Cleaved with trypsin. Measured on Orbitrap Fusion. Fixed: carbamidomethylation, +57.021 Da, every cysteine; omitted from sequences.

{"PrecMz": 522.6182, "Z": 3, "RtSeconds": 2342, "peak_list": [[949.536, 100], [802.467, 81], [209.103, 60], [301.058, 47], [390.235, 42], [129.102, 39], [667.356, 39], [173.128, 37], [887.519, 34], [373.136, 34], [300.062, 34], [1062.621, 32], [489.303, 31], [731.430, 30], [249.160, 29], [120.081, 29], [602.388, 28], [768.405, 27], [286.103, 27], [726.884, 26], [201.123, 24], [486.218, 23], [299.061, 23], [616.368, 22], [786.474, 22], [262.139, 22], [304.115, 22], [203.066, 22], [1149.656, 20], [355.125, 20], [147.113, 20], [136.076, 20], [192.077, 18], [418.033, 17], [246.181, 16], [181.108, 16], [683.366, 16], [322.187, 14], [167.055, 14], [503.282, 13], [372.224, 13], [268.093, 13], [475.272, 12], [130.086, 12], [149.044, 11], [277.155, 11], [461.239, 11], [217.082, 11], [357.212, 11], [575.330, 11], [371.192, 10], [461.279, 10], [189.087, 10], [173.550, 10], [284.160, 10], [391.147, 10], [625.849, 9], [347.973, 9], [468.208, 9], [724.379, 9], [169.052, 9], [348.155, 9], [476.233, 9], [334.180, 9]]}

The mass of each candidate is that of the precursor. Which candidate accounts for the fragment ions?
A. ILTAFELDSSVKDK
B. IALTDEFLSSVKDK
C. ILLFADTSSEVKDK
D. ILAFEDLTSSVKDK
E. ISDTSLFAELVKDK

Option E, ISDTSLFAELVKDK.

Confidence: 0.99
Annotation: 147.113 = y1 | 262.139 = y2 | 390.235 = y3 | 489.303 = y4 | 602.388 = y5 | 731.430 = y6 | 802.467 = y7 | 949.536 = y8 | 475.272 = y8++ | 1062.621 = y9 | 1149.656 = y10 | 575.330 = y10++ | 625.849 = y11++ | 683.366 = y12++ | 726.884 = y13++ | 201.123 = b2 | 129.102 = y1-H2O | 130.086 = y1-NH3 | 372.224 = y3-H2O | 357.212 = y6-H2O++ | 486.218 = b5-H2O | 173.128 = a2 | 189.087 = internal TS | 203.066 = internal SD | 217.082 = internal DT | 286.103 = internal SDT-H2O | 304.115 = internal SDT | 348.155 = internal FAE | 391.147 = internal SDTS | 461.239 = internal LFAE | 120.081 = F immonium